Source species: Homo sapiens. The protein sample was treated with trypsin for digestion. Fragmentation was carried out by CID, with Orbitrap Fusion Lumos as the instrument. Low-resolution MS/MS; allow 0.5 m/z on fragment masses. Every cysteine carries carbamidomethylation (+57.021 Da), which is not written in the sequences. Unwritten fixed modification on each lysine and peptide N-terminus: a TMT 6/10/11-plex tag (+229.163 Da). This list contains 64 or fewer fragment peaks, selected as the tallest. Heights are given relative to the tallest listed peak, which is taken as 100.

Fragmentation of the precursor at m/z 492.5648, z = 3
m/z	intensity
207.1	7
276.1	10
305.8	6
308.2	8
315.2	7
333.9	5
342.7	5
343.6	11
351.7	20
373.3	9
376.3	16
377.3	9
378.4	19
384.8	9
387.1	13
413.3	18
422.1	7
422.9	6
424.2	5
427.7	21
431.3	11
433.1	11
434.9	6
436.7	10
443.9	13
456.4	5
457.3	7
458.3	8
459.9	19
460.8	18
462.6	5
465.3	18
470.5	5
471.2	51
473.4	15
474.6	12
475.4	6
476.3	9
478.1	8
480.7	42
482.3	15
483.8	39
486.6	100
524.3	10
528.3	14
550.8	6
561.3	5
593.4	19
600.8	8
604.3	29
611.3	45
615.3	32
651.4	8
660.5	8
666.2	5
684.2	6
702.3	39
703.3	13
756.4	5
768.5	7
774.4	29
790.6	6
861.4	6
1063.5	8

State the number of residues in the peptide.
Residues: 10.

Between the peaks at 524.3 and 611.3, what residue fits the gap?
Subtraction gives 87.0, which matches the residue mass of serine (S) (87.0).

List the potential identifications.
MYSYSSDHTR
Probability: 0.99
Next best: none close

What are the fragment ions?
* 276.1 = y2+
* 413.3 = y3+
* 207.1 = y3++
* 528.3 = y4+
* 615.3 = y5+
* 308.2 = y5++
* 702.3 = y6+
* 351.7 = y6++
* 524.3 = b2+
* 611.3 = b3+
* 774.4 = b4+
* 861.4 = b5+
* 431.3 = b5++
* 1063.5 = b7+
* 600.8 = b8++
* 651.4 = b9++
* 342.7 = y6-H2O++
* 424.2 = y7-H2O++
* 593.4 = b3-H2O+
* 756.4 = b4-H2O+
* 486.6 = parent-H2O+++
* 703.3 = y6+ 13C

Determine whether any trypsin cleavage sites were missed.
None.

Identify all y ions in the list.
y2, y3, y4, y5 and y6.

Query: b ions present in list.
b2, b3, b4, b5, b7, b8 and b9.